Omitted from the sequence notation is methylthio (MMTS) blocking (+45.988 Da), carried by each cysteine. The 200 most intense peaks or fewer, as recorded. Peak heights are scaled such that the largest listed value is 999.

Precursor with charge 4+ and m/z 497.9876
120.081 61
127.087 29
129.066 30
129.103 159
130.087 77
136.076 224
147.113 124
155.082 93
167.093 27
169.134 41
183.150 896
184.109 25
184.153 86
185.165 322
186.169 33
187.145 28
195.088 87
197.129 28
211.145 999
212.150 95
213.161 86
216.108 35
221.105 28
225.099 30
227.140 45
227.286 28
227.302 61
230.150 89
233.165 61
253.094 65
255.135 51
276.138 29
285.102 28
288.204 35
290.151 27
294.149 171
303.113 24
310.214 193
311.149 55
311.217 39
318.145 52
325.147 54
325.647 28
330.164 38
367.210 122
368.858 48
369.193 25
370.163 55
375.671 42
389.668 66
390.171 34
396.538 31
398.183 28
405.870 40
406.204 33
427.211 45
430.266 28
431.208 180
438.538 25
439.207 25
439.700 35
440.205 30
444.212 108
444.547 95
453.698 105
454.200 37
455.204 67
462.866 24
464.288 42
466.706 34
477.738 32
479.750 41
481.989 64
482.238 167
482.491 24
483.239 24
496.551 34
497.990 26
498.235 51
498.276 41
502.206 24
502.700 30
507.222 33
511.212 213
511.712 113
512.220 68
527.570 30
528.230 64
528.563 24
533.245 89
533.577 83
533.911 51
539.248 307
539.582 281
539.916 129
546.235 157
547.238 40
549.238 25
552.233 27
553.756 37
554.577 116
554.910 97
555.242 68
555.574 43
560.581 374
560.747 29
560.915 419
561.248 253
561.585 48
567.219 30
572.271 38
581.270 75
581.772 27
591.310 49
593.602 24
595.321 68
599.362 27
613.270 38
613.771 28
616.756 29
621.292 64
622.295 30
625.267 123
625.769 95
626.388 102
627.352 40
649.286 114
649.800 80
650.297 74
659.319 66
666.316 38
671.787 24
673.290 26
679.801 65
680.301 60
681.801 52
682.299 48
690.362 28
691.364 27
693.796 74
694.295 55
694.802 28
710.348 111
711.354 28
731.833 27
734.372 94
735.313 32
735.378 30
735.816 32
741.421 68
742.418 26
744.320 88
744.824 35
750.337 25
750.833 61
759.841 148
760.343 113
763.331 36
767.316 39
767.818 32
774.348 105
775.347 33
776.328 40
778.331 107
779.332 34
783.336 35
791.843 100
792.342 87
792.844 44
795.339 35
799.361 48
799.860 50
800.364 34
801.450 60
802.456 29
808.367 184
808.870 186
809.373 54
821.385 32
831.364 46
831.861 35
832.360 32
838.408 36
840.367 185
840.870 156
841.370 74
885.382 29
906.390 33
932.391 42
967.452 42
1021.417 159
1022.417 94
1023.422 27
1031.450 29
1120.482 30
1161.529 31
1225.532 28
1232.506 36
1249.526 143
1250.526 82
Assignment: PLVPGYHGHEQDIDHM(ox)K
Certainty: highly likely
Other contenders: none close
Calculated monoisotopic mass: 1987.9210 Da
Precursor mass error: +0.1 ppm
Matched intensity: 60%
Backbone bonds with an ion: 13 of 16
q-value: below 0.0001
Precursor neutral mass: 1987.921 Da
Specificity: one end was not made by the enzyme
Marked peaks: 147.113: y1+ +K | 294.149: y2+ +M(ox) | 431.208: y3+ +H | 216.108: y3++ | 546.235: y4+ +D | 659.319: y5+ +I | 330.164: y5++ | 774.348: y6+ +D | 1031.450: y8+ +EQ | 1225.532: y10+ +GH | 613.270: y10++ | 681.801: y11++ +H | 763.331: y12++ +Y | 791.843: y13++ +G | 528.230: y13+++ | 840.367: y14++ +P | 560.581: y14+++ | 593.602: y15+++ +V | 211.145: b2+ +PL | 310.214: b3+ +V | 464.288: b5+ +PG | 627.352: b6+ +Y | 479.750: b9++ +HGH | 405.870: b11+++ +EQ | 444.212: b12+++ +D | 129.103: y1-H2O+ | 130.087: y1-NH3+ | 230.150: y2-CH4SO+ | 276.138: y2-H2O+ | 367.210: y3-CH4SO+ | 184.109: y3-CH4SO++ | 482.238: y4-CH4SO+ | 595.321: y5-CH4SO+ | 710.348: y6-CH4SO+ | 838.408: y7-CH4SO+ | 885.382: y7-NH3+ | 967.452: y8-CH4SO+ | 507.222: y8-H2O++ | 1161.529: y10-CH4SO+ | 581.270: y10-CH4SO++ | 649.800: y11-CH4SO++ | 673.290: y11-NH3++ | 759.841: y13-CH4SO++ | 808.367: y14-CH4SO++ | 831.364: y14-H2O++ | 183.150: a2+ | 481.989: prec-CH4SO++++ | 497.990: prec++++ | 127.087: internal-PG-CO | 155.082: internal-PG | 167.093: internal-HG-CO | 169.134: internal-VP-CO | 185.165: internal-LV-CO | 195.088: internal-HG | 197.129: internal-VP | 213.161: internal-LV | 225.099: internal-DH-CO | 253.094: internal-DH | 285.102: internal-HM(ox) | 318.145: internal-PGY | 455.204: internal-PGYH | 649.286: internal-PGYHGH | 136.076: Y immonium | 184.153: a2+ isotope | 186.169: internal-LV-CO isotope | 212.150: b2+ isotope | 311.217: b3+ isotope | 406.204: b11+++ isotope | 444.547: b12+++ isotope | 483.239: y4-CH4SO+ isotope | 528.563: y13+++ isotope | 547.238: y4+ isotope | 560.915: y14+++ isotope | 561.248: y14+++ 2nd isotope | 561.585: y14+++ 3rd isotope | 581.772: y10-CH4SO++ isotope | 613.771: y10++ isotope | 650.297: y11-CH4SO++ isotope | 682.299: y11++ isotope | 711.354: y6-CH4SO+ isotope | 760.343: y13-CH4SO++ isotope | 775.347: y6+ isotope | 792.342: y13++ isotope | 792.844: y13++ 2nd isotope | 808.870: y14-CH4SO++ isotope | 809.373: y14-CH4SO++ 2nd isotope | 831.861: y14-H2O++ isotope | 832.360: y14-H2O++ 2nd isotope | 840.870: y14++ isotope | 841.370: y14++ 2nd isotope

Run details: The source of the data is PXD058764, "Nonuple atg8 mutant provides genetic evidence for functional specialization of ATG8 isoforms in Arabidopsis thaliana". In terms of species, the sample is from Arabidopsis thaliana. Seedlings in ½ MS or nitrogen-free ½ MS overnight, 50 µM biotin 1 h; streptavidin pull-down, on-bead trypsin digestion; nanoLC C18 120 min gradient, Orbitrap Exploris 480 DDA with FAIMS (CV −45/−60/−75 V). Sample conditions: strain: Col-0; material: seedlings, 7-day-old; extract: streptavidin pull-down of biotinylated proteins, on-bead trypsin digest. Protease for the digest: trypsin. Run on Orbitrap Exploris 480, fragmented with HCD.